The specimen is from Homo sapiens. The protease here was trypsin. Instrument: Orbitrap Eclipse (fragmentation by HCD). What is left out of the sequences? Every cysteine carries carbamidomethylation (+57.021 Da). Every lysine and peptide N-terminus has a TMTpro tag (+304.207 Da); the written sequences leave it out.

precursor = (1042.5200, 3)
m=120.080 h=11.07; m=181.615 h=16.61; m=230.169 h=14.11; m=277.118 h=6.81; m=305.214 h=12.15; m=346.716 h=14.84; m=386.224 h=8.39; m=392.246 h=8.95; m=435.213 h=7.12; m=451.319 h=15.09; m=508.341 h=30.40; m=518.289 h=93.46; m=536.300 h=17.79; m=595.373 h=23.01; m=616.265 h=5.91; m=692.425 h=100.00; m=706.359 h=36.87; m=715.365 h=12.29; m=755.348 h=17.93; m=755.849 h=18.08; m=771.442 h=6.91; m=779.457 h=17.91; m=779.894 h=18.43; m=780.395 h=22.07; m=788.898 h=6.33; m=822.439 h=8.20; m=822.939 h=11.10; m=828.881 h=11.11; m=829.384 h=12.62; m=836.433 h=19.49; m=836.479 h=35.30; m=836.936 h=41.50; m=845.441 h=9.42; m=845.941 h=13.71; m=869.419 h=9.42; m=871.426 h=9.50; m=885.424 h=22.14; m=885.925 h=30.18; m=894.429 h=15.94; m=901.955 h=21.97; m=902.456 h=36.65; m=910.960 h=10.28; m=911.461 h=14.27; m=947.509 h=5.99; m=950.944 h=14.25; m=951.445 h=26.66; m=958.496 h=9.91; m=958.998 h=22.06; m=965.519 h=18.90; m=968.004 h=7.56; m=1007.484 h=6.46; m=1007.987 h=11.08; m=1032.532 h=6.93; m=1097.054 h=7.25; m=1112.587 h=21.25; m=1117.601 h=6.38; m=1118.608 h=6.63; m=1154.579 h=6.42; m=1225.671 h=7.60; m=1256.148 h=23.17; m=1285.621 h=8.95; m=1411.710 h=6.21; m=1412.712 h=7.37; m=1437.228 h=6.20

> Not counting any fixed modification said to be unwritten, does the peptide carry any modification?
The answer is yes: phosphorylation on S3.

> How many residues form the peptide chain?
Residues: 23.

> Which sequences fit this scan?
SGS(+79.97)PRPTEPTDFLMLFEGSPSGK [0.98]

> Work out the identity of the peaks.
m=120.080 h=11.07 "imm(F)"; m=181.615 h=16.61 "unknown"; m=230.169 h=14.11 "unknown"; m=277.118 h=6.81 "FE internal"; m=305.214 h=12.15 "cleaved tag"; m=346.716 h=14.84 "y4++"; m=386.224 h=8.39 "b5-H3PO4++"; m=392.246 h=8.95 "b1"; m=435.213 h=7.12 "b5++"; m=451.319 h=15.09 "y1"; m=508.341 h=30.40 "y2"; m=518.289 h=93.46 "b3-H3PO4"; m=536.300 h=17.79 "unknown"; m=595.373 h=23.01 "y3"; m=616.265 h=5.91 "b3"; m=692.425 h=100.00 "y4"; m=706.359 h=36.87 "b11-H3PO4++"; m=715.365 h=12.29 "unknown"; m=755.348 h=17.93 "b11++"; m=755.849 h=18.08 "b11++ 13C"; m=771.442 h=6.91 "b5-H3PO4"; m=779.457 h=17.91 "y5"; m=779.894 h=18.43 "b12-H3PO4++"; m=780.395 h=22.07 "b12-H3PO4++ 13C"; m=788.898 h=6.33 "unknown"; m=822.439 h=8.20 "unknown"; m=822.939 h=11.10 "unknown"; m=828.881 h=11.11 "b12++"; m=829.384 h=12.62 "b12++ 13C"; m=836.433 h=19.49 "b13-H3PO4++"; m=836.479 h=35.30 "y6"; m=836.936 h=41.50 "unknown"; m=845.441 h=9.42 "unknown"; m=845.941 h=13.71 "unknown"; m=869.419 h=9.42 "b5"; m=871.426 h=9.50 "unknown"; m=885.424 h=22.14 "b13++"; m=885.925 h=30.18 "b13++ 13C"; m=894.429 h=15.94 "unknown"; m=901.955 h=21.97 "b14-H3PO4++"; m=902.456 h=36.65 "b14-H3PO4++ 13C"; m=910.960 h=10.28 "unknown"; m=911.461 h=14.27 "unknown"; m=947.509 h=5.99 "y7-H2O"; m=950.944 h=14.25 "b14++"; m=951.445 h=26.66 "b14++ 13C"; m=958.496 h=9.91 "b15-H3PO4++"; m=958.998 h=22.06 "b15-H3PO4++ 13C"; m=965.519 h=18.90 "y7"; m=968.004 h=7.56 "unknown"; m=1007.484 h=6.46 "b15++"; m=1007.987 h=11.08 "b15++ 13C"; m=1032.532 h=6.93 "unknown"; m=1097.054 h=7.25 "unknown"; m=1112.587 h=21.25 "y8"; m=1117.601 h=6.38 "unknown"; m=1118.608 h=6.63 "unknown"; m=1154.579 h=6.42 "unknown"; m=1225.671 h=7.60 "y9"; m=1256.148 h=23.17 "unknown"; m=1285.621 h=8.95 "unknown"; m=1411.710 h=6.21 "b11-H3PO4"; m=1412.712 h=7.37 "b11-H3PO4 13C"; m=1437.228 h=6.20 "unknown"